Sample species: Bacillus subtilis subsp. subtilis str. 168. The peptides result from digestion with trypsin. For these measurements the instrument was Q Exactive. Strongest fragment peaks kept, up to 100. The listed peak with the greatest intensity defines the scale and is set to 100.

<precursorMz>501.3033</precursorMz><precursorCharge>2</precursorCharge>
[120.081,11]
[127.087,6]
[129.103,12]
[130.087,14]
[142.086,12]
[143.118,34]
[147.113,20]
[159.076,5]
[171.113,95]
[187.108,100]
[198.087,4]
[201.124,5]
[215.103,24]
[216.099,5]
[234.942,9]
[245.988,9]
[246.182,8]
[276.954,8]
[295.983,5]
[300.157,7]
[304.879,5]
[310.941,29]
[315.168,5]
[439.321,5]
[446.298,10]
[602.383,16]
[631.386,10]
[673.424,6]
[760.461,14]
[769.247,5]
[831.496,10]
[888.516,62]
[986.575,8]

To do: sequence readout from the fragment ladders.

The precursor appears at m/z 501.3033 with charge 2+; its neutral mass is 1000.592 Da.

y-ion ladder, read starting at the C-terminus, from H2O plus a proton (19.018):
y1 147.113: +128.095 = K
y2 246.182: +99.069 = V
y4 446.298: +200.116 = maybe L/I + S, or T + V; order not shown
y? 602.383: +156.085 = maybe R, or G + V; order not shown
y? 673.424: +71.041 = A
y? 760.461: +87.037 = S
y? 831.496: +71.035 = A
y? 888.516: +57.020 = G
Delta mass, final y ion to intact peptide (MH+): 113.08 = L/I

From these steps alone: LGASA[156.085][200.116]VK. Leu and Ile weigh the same, so both are written L.

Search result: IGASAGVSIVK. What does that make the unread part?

GV accounts for the 156.085 gap (calc. 156.090).
SI accounts for the 200.116 gap (calc. 200.116).
Total: 1000.592 Da calculated, 1000.592 Da from the precursor.

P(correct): 99%
Peak annotations: y1-H2O at 129.103, y1-NH3 at 130.087, a2 at 143.118, y1 at 147.113, internal AS at 159.076, b2 at 171.113, internal VS at 187.108, internal GAS-H2O at 198.087, internal SI at 201.124, internal GAS at 216.099, y2 at 246.182, internal SAGV at 315.168, y4 at 446.298, y6 at 602.383, y7 at 673.424, y8 at 760.461, y9 at 831.496, y10 at 888.516